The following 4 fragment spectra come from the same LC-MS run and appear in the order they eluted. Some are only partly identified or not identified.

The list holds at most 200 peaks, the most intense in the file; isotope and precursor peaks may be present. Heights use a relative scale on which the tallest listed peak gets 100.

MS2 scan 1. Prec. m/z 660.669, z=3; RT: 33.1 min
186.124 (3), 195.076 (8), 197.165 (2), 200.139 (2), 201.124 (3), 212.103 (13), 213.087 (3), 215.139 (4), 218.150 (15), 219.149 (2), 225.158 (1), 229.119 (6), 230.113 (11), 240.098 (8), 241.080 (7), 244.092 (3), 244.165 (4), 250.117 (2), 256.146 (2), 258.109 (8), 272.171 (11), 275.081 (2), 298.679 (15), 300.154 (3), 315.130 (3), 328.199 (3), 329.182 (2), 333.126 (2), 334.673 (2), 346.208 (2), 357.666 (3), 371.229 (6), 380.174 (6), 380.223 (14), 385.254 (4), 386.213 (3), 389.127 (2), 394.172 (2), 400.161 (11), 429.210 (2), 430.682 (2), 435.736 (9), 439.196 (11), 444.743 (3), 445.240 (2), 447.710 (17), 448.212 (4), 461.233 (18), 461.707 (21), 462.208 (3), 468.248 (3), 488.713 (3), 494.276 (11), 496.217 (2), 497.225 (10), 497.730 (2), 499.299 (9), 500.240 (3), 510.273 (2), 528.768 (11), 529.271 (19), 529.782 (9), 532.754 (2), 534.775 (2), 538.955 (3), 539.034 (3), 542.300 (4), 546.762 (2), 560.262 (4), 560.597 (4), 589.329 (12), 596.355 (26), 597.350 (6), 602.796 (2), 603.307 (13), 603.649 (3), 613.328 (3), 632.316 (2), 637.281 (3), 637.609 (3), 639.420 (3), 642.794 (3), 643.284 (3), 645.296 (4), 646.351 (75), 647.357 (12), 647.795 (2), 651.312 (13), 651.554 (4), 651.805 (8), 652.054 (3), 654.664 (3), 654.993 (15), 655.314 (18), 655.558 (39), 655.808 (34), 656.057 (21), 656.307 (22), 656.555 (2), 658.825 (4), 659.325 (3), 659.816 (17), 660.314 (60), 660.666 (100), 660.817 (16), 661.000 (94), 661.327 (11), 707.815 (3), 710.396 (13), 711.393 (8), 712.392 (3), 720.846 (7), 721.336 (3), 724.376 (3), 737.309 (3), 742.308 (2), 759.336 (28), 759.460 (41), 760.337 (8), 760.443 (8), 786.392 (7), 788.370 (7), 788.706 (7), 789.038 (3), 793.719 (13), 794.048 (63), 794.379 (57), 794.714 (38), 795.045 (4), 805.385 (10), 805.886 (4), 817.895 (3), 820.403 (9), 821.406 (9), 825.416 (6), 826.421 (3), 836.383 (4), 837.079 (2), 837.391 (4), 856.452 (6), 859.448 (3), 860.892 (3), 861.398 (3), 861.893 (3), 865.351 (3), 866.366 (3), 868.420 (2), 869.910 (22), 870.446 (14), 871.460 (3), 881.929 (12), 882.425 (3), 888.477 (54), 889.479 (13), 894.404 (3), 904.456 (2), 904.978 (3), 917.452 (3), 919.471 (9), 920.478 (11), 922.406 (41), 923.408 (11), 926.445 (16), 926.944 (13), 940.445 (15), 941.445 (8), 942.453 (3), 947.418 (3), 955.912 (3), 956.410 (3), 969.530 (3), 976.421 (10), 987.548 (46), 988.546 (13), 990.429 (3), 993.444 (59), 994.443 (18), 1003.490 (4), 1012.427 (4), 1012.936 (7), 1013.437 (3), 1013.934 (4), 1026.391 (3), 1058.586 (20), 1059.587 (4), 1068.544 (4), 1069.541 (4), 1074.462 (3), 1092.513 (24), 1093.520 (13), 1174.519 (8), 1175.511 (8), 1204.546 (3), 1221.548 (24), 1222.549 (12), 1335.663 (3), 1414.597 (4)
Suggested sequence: KLENC[Carbamidomethyl]NYAVELGKNQ[Deamidated]AK
Probability correct: 0.55
Other possibilities: KLENC[Carbamidomethyl]NYAVELGKN[Deamidated]QAK (0.45)
The peaks do not settle the modification site.
Species: Homo sapiens
Marked peaks (first sequence): 186.124 int. GK, 200.139 y2-H2O+, 201.124 y2-NH3+, 218.150 y2+, 225.158 b2-NH3+, 229.119 int. VE, 244.092 int. EN, 275.081 int. NC[Carbamidomethyl], 300.154 int. AVE, 315.130 int. NQ[Deamidated]A, 329.182 y3-H2O+, 371.229 b3+, 380.174 b6++, 380.223 y7++, 429.210 int. GKNQ[Deamidated], 435.736 y8-H2O++, 444.743 y8++, 445.240 y8++ iso1, 461.233 y4+, 461.707 b7++, 462.208 b7++ iso1, 468.248 b4-NH3+, 488.713 b8-NH3++, 494.276 y9++, 497.225 b8++, 497.730 b8++ iso1, 546.762 b9++, 589.329 y5+, 645.296 b5+, 646.351 y6+, 647.357 y6+ iso1, 654.664 precursor-H2O+++, 654.993 precursor-NH3+++, 658.825 b11-H2O++, 659.325 b11-H2O++ iso1, 660.666 precursor+++, 661.000 precursor+++ iso1, 742.308 b6-NH3+, 759.336 b6+, 760.337 b6+ iso1, 805.385 y14++, 805.886 y14++ iso1, 860.892 y15-H2O++, 861.398 y15-H2O++ iso1, 861.893 y15-H2O++ iso2, 869.910 y15++, 881.929 b15++, 882.425 b15++ iso1, 888.477 y8+, 889.479 y8+ iso1, 917.452 b16++, 922.406 b7+, 923.408 b7+ iso1, 926.445 y16++, 926.944 y16++ iso1, 969.530 y9-H2O+, 976.421 b8-NH3+, 987.548 y9+, 988.546 y9+ iso1, 993.444 b8+, 994.443 b8+ iso1, 1058.586 y10+, 1059.587 y10+ iso1, 1092.513 b9+, 1093.520 b9+ iso1, 1204.546 b10-NH3+, 1221.548 b10+, 1222.549 b10+ iso1

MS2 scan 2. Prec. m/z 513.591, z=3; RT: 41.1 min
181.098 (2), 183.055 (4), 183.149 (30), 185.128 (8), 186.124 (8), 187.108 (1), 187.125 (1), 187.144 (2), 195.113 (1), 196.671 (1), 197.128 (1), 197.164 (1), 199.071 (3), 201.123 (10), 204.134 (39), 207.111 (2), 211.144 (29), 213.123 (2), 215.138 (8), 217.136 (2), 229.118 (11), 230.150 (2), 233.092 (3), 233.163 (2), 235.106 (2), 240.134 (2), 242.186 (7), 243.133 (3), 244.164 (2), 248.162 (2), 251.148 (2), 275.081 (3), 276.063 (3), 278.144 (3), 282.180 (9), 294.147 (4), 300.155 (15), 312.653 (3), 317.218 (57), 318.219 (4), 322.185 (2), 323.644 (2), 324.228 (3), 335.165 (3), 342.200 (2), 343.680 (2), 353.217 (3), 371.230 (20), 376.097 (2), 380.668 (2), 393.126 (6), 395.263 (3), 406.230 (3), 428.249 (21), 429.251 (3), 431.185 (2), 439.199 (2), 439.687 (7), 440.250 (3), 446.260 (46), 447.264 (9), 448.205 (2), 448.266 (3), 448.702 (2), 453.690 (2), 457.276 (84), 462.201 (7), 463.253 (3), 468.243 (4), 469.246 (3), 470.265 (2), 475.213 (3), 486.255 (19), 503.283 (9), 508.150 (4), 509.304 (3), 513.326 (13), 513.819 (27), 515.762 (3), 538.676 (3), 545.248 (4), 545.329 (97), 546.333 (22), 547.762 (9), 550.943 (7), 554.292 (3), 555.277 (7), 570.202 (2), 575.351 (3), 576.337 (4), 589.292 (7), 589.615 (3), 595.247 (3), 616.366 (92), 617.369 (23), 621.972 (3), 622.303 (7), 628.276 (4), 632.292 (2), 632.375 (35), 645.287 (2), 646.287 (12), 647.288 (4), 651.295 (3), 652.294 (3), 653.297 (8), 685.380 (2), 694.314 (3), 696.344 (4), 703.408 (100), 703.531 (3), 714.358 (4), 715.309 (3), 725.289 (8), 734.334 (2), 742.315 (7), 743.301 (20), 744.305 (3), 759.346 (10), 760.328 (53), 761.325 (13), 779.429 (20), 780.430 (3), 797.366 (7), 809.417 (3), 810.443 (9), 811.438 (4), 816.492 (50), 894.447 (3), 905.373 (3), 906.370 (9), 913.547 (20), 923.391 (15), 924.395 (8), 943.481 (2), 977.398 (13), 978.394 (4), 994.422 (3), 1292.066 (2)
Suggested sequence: KLEN[Deamidated]C[Carbamidomethyl]NYAVELGK
Probability correct: 0.95
Modifications: deamidation on N4 and carbamidomethylation on C5
Bond coverage: 10 of 12
Marked peaks: 186.124 y2-H2O+, 187.108 y2-NH3+, 187.125 y2-H2O+ iso1, 201.123 int. VE-CO, 204.134 y2+, 207.111 int. YA-CO, 215.138 int. LE-CO, 229.118 int. VE, 235.106 int. YA, 242.186 b2+, 243.133 int. LE, 275.081 int. C[Carbamidomethyl]N, 276.063 int. N[Deamidated]C[Carbamidomethyl], 300.155 int. AVE, 317.218 y3+, 318.219 y3+ iso1, 323.644 b5++, 342.200 int. VEL, 353.217 b3-H2O+, 371.230 b3+, 380.668 b6++, 428.249 y4-H2O+, 429.251 y4-H2O+ iso1, 446.260 y4+, 447.264 y4+ iso1, 448.266 y4+ iso2, 453.690 b7-NH3++, 462.201 b7++, 468.243 b4-H2O+, 486.255 b4+, 545.329 y5+, 546.333 y5+ iso1, 616.366 y6+, 617.369 y6+ iso1, 628.276 b5-H2O+, 646.287 b5+, 647.288 b5+ iso1, 742.315 b6-H2O+, 743.301 b6-NH3+, 744.305 b6-NH3+ iso1, 760.328 b6+, 761.325 b6+ iso1, 779.429 y7+, 780.430 y7+ iso1, 905.373 b7-H2O+, 906.370 b7-NH3+, 923.391 b7+, 924.395 b7+ iso1, 977.398 b8-NH3+, 978.394 b8-NH3+ iso1, 994.422 b8+

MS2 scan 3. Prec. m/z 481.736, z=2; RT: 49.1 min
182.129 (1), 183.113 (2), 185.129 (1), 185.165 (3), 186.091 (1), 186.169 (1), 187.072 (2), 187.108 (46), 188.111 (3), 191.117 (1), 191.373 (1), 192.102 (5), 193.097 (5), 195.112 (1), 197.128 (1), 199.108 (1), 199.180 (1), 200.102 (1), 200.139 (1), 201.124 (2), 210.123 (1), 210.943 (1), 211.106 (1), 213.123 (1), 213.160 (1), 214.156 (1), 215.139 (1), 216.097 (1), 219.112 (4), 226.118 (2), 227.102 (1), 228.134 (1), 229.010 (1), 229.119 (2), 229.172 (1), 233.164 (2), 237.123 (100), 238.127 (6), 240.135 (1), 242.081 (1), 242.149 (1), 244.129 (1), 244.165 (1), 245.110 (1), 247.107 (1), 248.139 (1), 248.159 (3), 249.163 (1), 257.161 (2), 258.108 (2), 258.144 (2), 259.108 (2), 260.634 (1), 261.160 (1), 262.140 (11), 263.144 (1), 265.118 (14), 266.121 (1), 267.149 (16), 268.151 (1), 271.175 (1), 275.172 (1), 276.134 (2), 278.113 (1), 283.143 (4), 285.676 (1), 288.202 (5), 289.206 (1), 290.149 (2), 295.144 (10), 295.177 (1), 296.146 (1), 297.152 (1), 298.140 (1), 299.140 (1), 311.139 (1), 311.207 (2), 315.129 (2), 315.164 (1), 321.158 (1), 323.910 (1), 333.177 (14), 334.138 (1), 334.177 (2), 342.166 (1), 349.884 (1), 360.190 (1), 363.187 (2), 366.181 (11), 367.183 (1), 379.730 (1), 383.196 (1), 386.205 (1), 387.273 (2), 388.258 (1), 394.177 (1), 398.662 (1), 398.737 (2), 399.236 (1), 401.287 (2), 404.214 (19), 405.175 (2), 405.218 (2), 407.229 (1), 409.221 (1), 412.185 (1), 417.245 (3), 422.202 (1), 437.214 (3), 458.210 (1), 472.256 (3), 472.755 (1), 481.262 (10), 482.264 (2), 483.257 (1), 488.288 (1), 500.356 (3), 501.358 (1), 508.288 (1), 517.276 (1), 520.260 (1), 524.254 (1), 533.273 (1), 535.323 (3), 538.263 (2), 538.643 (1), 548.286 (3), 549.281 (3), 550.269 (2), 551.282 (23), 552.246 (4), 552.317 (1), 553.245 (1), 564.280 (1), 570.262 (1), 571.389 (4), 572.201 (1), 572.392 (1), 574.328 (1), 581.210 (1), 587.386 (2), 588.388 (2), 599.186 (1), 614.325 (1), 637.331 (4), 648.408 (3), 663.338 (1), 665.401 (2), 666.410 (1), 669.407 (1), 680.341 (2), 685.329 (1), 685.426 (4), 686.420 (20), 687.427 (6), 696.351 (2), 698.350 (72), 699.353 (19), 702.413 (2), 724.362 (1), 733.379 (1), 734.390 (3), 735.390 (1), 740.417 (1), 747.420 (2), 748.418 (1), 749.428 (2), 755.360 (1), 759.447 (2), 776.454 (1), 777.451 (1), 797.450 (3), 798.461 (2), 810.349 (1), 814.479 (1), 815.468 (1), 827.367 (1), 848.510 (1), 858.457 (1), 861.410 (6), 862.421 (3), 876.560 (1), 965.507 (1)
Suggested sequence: TYFFAADK
Probability correct: 0.99
Modifications: none
Bond coverage: 6 of 7
Species: Homo sapiens
Marked peaks: 187.072 int. AD, 191.117 int. FA-CO, 219.112 int. FA, 237.123 a2+, 238.127 a2+ iso1, 244.129 y2-H2O+, 245.110 y2-NH3+, 247.107 b2-H2O+, 258.108 int. AAD, 262.140 y2+, 263.144 y2+ iso1, 265.118 b2+, 266.121 b2+ iso1, 267.149 int. FF-CO, 268.151 int. FF-CO iso1, 283.143 int. YF-CO, 290.149 int. FAA, 295.144 int. FF, 296.146 int. FF iso1, 311.139 int. YF, 315.164 y3-H2O+, 333.177 y3+, 334.177 y3+ iso1, 366.181 int. FFA, 367.183 int. FFA iso1, 386.205 y4-H2O+, 394.177 b3-H2O+, 404.214 y4+, 405.175 int. FAAD, 405.218 y4+ iso1, 412.185 b3+, 422.202 y7-H2O++, 458.210 int. YFF, 533.273 y5-H2O+, 551.282 y5+, 680.341 y6-H2O+, 698.350 y6+, 699.353 y6+ iso1, 861.410 y7+, 862.421 y7+ iso1

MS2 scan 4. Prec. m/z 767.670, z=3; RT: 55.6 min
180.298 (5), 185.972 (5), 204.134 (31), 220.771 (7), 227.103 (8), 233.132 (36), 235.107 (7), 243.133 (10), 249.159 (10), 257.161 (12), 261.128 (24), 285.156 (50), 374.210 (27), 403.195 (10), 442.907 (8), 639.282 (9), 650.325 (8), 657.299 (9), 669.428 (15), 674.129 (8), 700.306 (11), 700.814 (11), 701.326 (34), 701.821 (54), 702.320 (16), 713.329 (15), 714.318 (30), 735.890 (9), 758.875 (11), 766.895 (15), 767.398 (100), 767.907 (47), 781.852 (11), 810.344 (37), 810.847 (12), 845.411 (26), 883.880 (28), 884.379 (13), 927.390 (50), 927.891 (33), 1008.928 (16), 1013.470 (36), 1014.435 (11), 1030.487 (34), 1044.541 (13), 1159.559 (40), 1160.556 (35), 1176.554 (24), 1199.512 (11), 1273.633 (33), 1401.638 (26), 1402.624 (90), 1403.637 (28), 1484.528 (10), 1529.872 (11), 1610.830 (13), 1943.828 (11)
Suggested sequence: GNLYSFGC[Carbamidomethyl]PEYGQ[Deamidated]LGHNSDGK
Probability correct: 0.90
Modifications: carbamidomethylation on C8 and deamidation on Q13
Bond coverage: 9 of 20
Species: Homo sapiens
Marked peaks: 204.134 y2+, 227.103 int. PE, 235.107 int. SF, 243.133 int. Q[Deamidated]L, 257.161 a3+, 285.156 b3+, 639.282 y6-H2O+, 657.299 y6+, 701.821 y13++, 702.320 y13++ iso1, 714.318 y7+, 810.344 y15++, 810.847 y15++ iso1, 883.880 y16++, 884.379 y16++ iso1, 927.390 y17++, 927.891 y17++ iso1, 1008.928 y18++, 1013.470 y10+, 1402.624 y13+, 1403.637 y13+ iso1

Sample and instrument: Species: Homo sapiens. The digestion used trypsin. Fragmentation | HCD.